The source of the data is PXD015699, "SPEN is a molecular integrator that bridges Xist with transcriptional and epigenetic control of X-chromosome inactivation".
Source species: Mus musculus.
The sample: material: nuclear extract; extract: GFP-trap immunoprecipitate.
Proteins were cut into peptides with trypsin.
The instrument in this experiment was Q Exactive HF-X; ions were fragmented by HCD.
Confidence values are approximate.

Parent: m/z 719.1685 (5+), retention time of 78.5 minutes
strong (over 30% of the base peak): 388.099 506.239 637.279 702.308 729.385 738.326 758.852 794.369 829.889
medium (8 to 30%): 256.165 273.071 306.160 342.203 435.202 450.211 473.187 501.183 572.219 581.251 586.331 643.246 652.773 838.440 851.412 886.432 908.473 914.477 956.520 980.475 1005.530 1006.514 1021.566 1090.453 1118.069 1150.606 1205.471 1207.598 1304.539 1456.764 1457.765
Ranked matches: {"IEIEKLQWLHQQELAEMKHNLELTMAEMR": "probable"}
Modifications: none
Chemical formula: C157H255N43O47S3
Share of listed intensity explained: 27%
Backbone bonds with an ion: 7 of 28
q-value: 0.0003
From protein: Protein kinase C binding protein 1 (Zmynd8, Q80Y82)
Location: 1001-1029
Observed mass: 3590.806 Da
Fragment matches: 506.239: y4; 637.279: y5; 738.326: y6; 851.412: y7; 306.160: y2; 838.440: b13^2; 914.477: b22^3; 435.202: y3